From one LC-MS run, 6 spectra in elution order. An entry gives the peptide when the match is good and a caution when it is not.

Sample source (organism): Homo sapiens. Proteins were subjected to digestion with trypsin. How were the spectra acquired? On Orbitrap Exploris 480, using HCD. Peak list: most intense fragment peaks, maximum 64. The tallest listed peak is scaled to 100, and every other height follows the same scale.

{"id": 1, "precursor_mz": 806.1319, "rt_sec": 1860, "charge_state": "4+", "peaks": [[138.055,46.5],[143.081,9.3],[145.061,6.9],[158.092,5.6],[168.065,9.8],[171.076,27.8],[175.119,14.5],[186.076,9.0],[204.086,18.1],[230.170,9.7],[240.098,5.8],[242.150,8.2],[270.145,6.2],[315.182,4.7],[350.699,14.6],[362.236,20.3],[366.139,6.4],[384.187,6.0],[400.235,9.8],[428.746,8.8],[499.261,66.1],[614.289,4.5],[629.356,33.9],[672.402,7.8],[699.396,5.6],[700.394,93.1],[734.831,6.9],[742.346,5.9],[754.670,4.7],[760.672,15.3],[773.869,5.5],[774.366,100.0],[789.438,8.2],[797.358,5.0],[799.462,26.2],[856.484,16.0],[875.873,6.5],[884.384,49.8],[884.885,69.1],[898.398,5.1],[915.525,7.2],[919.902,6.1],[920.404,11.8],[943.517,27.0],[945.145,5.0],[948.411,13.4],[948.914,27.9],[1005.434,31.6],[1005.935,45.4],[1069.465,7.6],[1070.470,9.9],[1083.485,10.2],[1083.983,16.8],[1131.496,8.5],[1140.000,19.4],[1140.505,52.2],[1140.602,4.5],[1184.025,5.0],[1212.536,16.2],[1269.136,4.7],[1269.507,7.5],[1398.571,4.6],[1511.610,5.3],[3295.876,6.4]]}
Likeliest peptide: [TMTpro]-GPP[Oxidation]GAVGSP[Oxidation]GVNGAP[Oxidation]GEAGRDGNP[Oxidation]GNDGPP[Oxidation]GR (prob. 65%); anything else (prob. 35%)
Assigned peaks: 175.119 -> y1; 499.261 -> y5; 614.289 -> y6; 898.398 -> y9; 1069.465 -> y11; 734.831 -> y15++; 884.384 -> y18++; 919.902 -> y19++; 948.411 -> y20++; 1005.434 -> y21++; 1083.485 -> y23++; 1140.000 -> y24++; 362.236 -> b1; 629.356 -> b4; 700.394 -> b5; 799.462 -> b6; 856.484 -> b7; 943.517 -> b8; 158.092 -> y1-NH3; 875.873 -> y18-NH3++; 1131.496 -> y24-NH3++; 672.402 -> a5; 915.525 -> a8; 143.081 -> int. P[Oxidation]G-CO; 145.061 -> int. GS; 171.076 -> int. P[Oxidation]G; 270.145 -> int. P[Oxidation]GV; 384.187 -> int. P[Oxidation]GVN; 884.885 -> y18++ isotope; 920.404 -> y19++ isotope; 948.914 -> y20++ isotope; 1005.935 -> y21++ isotope; 1070.470 -> y11 isotope; 1083.983 -> y23++ isotope

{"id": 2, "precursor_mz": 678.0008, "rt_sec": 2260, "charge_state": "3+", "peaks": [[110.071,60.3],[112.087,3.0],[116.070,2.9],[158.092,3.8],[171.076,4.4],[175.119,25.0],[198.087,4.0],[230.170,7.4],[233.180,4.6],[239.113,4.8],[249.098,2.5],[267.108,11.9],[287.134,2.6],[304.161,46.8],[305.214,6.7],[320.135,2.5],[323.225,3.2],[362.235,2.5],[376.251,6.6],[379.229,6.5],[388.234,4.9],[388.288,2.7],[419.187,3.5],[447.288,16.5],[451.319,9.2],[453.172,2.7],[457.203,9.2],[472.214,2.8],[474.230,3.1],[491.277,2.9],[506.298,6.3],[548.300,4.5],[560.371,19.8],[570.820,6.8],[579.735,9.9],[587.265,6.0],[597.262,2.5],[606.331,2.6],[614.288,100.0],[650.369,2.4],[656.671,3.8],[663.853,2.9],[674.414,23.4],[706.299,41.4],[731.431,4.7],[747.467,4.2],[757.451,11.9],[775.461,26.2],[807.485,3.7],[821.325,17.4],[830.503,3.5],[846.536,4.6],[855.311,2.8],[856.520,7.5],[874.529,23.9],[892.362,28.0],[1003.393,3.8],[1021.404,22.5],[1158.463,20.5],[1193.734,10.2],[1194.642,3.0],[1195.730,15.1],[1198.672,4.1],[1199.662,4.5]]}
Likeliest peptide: [TMTpro]-AALNTVHEAN[Deamidated]GTEDER (prob. 99%)
Molecular formula: C77[13C]7H135N23[15N]2O33; Precursor mass error: -1.2 ppm; Share of listed intensity explained: 67%; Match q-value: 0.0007; Protein: LIM and senescent cell antigen-like-containing domain protein 3 (LIMS3, P0CW19); Location: 21-36
Assigned peaks: 175.119 -> y1; 304.161 -> y2; 419.187 -> y3; 706.299 -> y6; 821.325 -> y7; 892.362 -> y8; 1021.404 -> y9; 1158.463 -> y10; 579.735 -> y10++; 376.251 -> b1; 447.288 -> b2; 560.371 -> b3; 674.414 -> b4; 775.461 -> b5; 874.529 -> b6; 506.298 -> b7++; 570.820 -> b8++; 606.331 -> b9++; 663.853 -> b10++; 158.092 -> y1-NH3; 287.134 -> y2-NH3; 1003.393 -> y9-H2O; 757.451 -> b5-H2O; 856.520 -> b6-H2O; 1194.642 -> b9-NH3; 747.467 -> a5; 846.536 -> a6; 239.113 -> int. HE-CO; 249.098 -> int. HE-H2O; 267.108 -> int. HE; 453.172 -> int. HEAN[Deamidated]; 110.071 -> imm H; 112.087 -> imm R-NH3; 305.214 -> tag ion

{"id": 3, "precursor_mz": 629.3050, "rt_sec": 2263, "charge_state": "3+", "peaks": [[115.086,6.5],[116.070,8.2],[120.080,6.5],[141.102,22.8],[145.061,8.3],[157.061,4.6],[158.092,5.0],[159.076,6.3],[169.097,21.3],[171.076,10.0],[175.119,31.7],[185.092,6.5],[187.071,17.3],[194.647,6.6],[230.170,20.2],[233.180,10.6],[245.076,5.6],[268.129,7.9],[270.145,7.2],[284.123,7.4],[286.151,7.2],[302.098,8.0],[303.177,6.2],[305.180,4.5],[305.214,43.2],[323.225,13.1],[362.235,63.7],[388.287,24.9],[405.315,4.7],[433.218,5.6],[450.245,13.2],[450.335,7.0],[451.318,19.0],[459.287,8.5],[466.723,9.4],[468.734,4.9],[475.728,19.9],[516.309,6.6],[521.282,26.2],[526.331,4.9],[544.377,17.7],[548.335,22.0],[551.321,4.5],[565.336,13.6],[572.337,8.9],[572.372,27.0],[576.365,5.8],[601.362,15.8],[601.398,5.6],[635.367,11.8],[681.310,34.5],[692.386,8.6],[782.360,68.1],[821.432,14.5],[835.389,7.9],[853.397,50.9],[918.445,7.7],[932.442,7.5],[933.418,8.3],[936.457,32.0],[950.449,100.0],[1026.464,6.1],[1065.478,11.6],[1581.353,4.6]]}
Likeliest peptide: [TMTpro]-KDSGEDPATC[Carbamidomethyl]AFQR (prob. 50%); K[TMTpro]DSGEDPATC[Carbamidomethyl]AFQR (prob. 45%)
Protein: Secreted phosphoprotein 24 (SPP2, Q13103); Location: 94-107
Assigned peaks (best match): 175.119 -> y1; 303.177 -> y2; 450.245 -> y3; 521.282 -> y4; 681.310 -> y5; 782.360 -> y6; 853.397 -> y7; 950.449 -> y8; 475.728 -> y8++; 1065.478 -> y9; 548.335 -> b2; 635.367 -> b3; 692.386 -> b4; 821.432 -> b5; 936.457 -> b6; 468.734 -> b6++; 158.092 -> y1-NH3; 286.151 -> y2-NH3; 433.218 -> y3-NH3; 835.389 -> y7-H2O; 932.442 -> y8-H2O; 933.418 -> y8-NH3; 466.723 -> y8-H2O++; 918.445 -> b6-H2O; 405.315 -> a1; 141.102 -> int. PA-CO; 145.061 -> int. SG; 159.076 -> int. GE-CO; 169.097 -> int. PA; 187.071 -> int. GE; 245.076 -> int. ED; 270.145 -> int. PAT; 284.123 -> int. DPA; 302.098 -> int. GED; 120.080 -> imm F; 305.214 -> tag ion

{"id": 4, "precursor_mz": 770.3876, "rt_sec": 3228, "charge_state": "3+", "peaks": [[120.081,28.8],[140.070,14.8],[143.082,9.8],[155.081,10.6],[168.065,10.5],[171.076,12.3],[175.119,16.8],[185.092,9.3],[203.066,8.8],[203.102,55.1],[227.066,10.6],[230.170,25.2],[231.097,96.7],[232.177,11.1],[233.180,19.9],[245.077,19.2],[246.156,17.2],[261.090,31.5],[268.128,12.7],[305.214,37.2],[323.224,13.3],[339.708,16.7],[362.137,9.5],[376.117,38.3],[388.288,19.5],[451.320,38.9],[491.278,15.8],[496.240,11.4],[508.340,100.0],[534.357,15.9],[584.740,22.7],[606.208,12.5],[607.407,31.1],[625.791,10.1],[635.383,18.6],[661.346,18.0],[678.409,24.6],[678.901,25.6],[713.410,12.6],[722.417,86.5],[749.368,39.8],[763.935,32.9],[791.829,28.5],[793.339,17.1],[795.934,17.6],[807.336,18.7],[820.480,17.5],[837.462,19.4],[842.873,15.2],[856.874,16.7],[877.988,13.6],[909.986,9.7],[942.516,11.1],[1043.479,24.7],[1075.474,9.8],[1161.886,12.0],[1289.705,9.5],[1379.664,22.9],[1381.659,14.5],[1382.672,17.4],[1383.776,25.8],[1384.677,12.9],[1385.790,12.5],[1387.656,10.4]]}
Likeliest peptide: TEMEDLM[Oxidation]SSK[TMTpro]DDVGK[TMTpro] (prob. 99%)
Molecular formula: C83[13C]14H163N19[15N]4O36S2; Precursor mass error: -0.6 ppm; Share of listed intensity explained: 47%; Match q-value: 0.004; Protein: Myosin-9 (MYH9, P35579); Location: 1504-1518
Assigned peaks: 451.320 -> y1; 508.340 -> y2; 607.407 -> y3; 837.462 -> y5; 635.383 -> y6++; 678.901 -> y7++; 722.417 -> y8++; 795.934 -> y9++; 909.986 -> y11++; 231.097 -> b2; 362.137 -> b3; 606.208 -> b5; 713.410 -> y8-H2O++; 763.935 -> y9-CH4SO++; 877.988 -> y11-CH4SO++; 842.873 -> b12-H2O++; 203.102 -> a2; 376.117 -> int. MED; 305.214 -> tag ion

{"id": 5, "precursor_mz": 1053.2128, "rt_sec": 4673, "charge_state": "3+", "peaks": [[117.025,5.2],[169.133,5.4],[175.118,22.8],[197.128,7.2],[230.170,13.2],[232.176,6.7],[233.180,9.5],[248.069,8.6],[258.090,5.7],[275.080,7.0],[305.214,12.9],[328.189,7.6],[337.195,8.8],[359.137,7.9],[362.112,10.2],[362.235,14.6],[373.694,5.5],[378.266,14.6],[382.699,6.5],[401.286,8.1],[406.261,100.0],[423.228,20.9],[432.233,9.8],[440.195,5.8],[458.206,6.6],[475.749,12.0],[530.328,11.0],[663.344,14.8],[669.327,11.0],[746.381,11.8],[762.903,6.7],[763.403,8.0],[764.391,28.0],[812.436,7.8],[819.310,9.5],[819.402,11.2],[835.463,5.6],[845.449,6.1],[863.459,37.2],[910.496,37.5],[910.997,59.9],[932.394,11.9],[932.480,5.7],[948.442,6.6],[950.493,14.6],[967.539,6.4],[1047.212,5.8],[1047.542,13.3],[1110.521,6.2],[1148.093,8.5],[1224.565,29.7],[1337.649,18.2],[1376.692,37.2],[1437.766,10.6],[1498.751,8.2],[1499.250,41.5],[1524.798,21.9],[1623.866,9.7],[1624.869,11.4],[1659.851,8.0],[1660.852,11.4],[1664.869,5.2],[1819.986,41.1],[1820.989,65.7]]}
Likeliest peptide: [TMTpro]-TPC[Carbamidomethyl]TVSC[Carbamidomethyl]NIPVVSGK[TMTpro]EC[Carbamidomethyl]EEIIR isolated at M+1 (prob. 90%)
Molecular formula: C121[13C]14H228N32[15N]4O43S3; Share of listed intensity explained: 72%; Protein: Fibrinogen beta chain (FGB, P02675); Location: 225-246
Assigned peaks: 175.118 -> y1; 401.286 -> y3; 530.328 -> y4; 819.402 -> y6; 948.442 -> y7; 1437.766 -> y9; 1524.798 -> y10; 762.903 -> y10++; 1623.866 -> y11; 812.436 -> y11++; 1819.986 -> y13; 910.496 -> y13++; 406.261 -> b1; 663.344 -> b3; 764.391 -> b4; 863.459 -> b5; 950.493 -> b6; 1110.521 -> b7; 1224.565 -> b8; 1337.649 -> b9; 746.381 -> b4-H2O; 845.449 -> b5-H2O; 932.480 -> b6-H2O; 378.266 -> a1; 835.463 -> a5; 1047.212 -> precursor-NH3+++; 169.133 -> int. PV-CO; 197.128 -> int. PV; 248.069 -> int. SC[Carbamidomethyl]; 258.090 -> int. PC[Carbamidomethyl]; 275.080 -> int. C[Carbamidomethyl]N; 359.137 -> int. PC[Carbamidomethyl]T; 362.112 -> int. SC[Carbamidomethyl]N; 458.206 -> int. PC[Carbamidomethyl]TV; 305.214 -> tag ion; 763.403 -> y10++ isotope; 910.997 -> y13++ isotope; 1047.542 -> precursor-NH3+++ isotope; 1624.869 -> y11 isotope; 1820.989 -> y13 isotope

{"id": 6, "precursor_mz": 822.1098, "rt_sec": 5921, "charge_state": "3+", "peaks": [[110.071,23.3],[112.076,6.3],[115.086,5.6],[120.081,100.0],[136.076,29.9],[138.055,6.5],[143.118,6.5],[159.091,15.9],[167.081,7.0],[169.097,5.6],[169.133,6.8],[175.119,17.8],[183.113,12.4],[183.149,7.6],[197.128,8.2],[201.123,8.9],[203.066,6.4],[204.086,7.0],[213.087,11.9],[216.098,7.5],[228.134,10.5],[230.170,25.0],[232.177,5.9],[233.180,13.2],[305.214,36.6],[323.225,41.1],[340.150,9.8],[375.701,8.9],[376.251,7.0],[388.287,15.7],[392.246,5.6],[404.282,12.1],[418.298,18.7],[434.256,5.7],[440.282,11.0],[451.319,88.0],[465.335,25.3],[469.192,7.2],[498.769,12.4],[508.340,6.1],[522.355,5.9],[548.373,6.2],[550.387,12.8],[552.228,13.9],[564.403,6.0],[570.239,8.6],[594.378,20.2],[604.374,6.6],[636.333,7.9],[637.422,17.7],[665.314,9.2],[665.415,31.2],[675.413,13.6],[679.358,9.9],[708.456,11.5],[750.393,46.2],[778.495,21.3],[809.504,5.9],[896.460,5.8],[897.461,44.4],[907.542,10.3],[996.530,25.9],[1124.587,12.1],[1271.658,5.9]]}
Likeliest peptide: [TMTpro]-STGEAFVQFASQEIAE[Methyl]K[TMTpro] (prob. 90%)
Molecular formula: C98[13C]14H176N22[15N]4O35; Precursor mass error: -2.7 ppm; Share of listed intensity explained: 46%; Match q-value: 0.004
Assigned peaks: 451.319 -> y1; 594.378 -> y2; 665.415 -> y3; 778.495 -> y4; 907.542 -> y5; 392.246 -> b1; 679.358 -> b4; 750.393 -> b5; 897.461 -> b6; 996.530 -> b7; 1124.587 -> b8; 1271.658 -> b9; 216.098 -> int. SQ; 228.134 -> int. VQ; 120.081 -> imm F; 305.214 -> tag ion